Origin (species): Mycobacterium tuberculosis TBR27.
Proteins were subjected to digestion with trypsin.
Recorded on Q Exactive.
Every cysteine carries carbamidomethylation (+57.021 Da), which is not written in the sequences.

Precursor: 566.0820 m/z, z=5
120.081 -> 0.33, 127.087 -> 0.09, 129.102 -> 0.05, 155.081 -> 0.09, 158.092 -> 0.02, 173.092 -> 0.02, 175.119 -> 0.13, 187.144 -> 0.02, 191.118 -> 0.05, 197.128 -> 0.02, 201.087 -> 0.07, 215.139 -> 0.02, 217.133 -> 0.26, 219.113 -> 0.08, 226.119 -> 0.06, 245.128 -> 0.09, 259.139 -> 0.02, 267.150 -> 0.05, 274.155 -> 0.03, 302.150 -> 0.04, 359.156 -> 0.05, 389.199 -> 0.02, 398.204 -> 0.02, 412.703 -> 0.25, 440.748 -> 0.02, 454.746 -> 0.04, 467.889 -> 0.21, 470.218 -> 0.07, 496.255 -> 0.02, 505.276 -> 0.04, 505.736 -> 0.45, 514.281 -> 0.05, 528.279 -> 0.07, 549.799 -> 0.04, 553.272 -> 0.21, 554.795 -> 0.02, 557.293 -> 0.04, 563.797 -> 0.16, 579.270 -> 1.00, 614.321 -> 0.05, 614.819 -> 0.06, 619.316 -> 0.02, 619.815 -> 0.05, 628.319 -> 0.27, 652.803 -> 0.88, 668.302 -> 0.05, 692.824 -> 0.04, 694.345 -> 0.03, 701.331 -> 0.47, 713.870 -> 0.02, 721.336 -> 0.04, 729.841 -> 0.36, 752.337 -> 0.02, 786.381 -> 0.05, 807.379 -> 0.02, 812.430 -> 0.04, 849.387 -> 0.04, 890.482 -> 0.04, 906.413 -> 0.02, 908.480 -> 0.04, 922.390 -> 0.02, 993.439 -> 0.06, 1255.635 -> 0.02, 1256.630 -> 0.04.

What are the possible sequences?
DKDVVHTLFAEIGPFFADRDGGYTR
Confidence: 99%

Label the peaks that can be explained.
175.119 -> y1, 496.255 -> y4, 553.272 -> y5, 668.302 -> y6, 412.703 -> y7(2+), 470.218 -> y8(2+), 505.736 -> y9(2+), 579.270 -> y10(2+), 652.803 -> y11(2+), 701.331 -> y12(2+), 467.889 -> y12(3+), 729.841 -> y13(2+), 786.381 -> y14(2+), 359.156 -> b3, 557.293 -> b5, 694.345 -> b6, 398.204 -> b7(2+), 908.480 -> b8, 454.746 -> b8(2+), 528.279 -> b9(2+), 563.797 -> b10(2+), 1255.635 -> b11, 628.319 -> b11(2+), 158.092 -> y1-17, 259.139 -> y2-17, 807.379 -> y7-17, 993.439 -> y9-17, 226.119 -> b2-18, 389.199 -> b7-18(2+), 554.795 -> b10-18(2+), 619.316 -> b11-18(2+), 127.087 -> int(GP-28), 155.081 -> int(GP), 173.092 -> int(AE-28), 187.144 -> int(TL-28), 191.118 -> int(FA-28), 197.128 -> int(TL-18), 201.087 -> int(AE), 215.139 -> int(TL), 217.133 -> int(PF-28), 219.113 -> int(FA), 245.128 -> int(PF), 302.150 -> int(GPF), 120.081 -> imm. F